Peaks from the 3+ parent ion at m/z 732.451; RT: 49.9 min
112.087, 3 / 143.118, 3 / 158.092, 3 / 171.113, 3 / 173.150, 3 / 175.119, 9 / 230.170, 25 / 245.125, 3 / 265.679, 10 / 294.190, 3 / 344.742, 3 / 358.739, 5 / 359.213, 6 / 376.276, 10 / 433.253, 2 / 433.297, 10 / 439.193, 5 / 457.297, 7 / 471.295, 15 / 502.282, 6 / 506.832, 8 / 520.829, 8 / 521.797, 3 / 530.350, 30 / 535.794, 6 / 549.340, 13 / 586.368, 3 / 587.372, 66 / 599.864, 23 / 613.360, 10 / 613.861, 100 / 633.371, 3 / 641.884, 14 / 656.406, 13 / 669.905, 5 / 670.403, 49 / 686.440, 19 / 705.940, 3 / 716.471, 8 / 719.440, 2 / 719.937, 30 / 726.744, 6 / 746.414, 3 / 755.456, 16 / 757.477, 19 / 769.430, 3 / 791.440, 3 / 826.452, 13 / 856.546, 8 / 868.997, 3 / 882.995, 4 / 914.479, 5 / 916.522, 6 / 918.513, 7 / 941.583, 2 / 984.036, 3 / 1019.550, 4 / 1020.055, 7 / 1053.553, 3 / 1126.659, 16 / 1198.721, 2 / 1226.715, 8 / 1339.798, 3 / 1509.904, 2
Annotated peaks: 376.276 -> y1, 433.297 -> y2, 530.350 -> y3, 265.679 -> y3^2, 587.372 -> y4, 294.190 -> y4^2, 686.440 -> y5, 757.477 -> y6, 856.546 -> y7, 359.213 -> b1, 716.471 -> b2, 358.739 -> b2^2, 941.583 -> b4, 471.295 -> b4^2, 520.829 -> b5^2, 549.340 -> b6^2, 1226.715 -> b7, 613.861 -> b7^2, 1339.798 -> b8, 670.403 -> b8^2, 719.937 -> b9^2, 1509.904 -> b10, 755.456 -> b10^2, 1198.721 -> a7, 143.118 -> internal-VA-28, 171.113 -> internal-VA, 230.170 -> intact tag
Candidate sequences:
* [TMT6plex]-EK[TMT6plex]PQVGEIVAVGPGK[TMT6plex]	very strong
Modified residues: a TMT 6/10/11-plex tag on the N-terminus, a TMT 6/10/11-plex tag on K2 and a TMT 6/10/11-plex tag on K15
Explained intensity: 68%
Backbone bonds with an ion: 13 of 14
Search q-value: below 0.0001
Measured neutral mass: 2194.331 Da
Further peaks fit a co-eluting peptide: [TMT6plex]-GTGGLPSDRPIGISNLAVSR, charge 3, m/z 732.75; its peaks: 175.119 -> y1, 502.282 -> b4, 746.414 -> y7, 914.479 -> b8, 916.522 -> y9, 1126.659 -> y11

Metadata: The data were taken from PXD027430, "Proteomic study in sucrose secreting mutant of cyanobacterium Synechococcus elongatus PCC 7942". Organism(s): Synechococcus elongatus PCC 7942 = FACHB-805. Experimental condition: strain: PCC 7942. Proteolysis: trypsin. The experiment used Q Exactive HF as its mass spectrometer.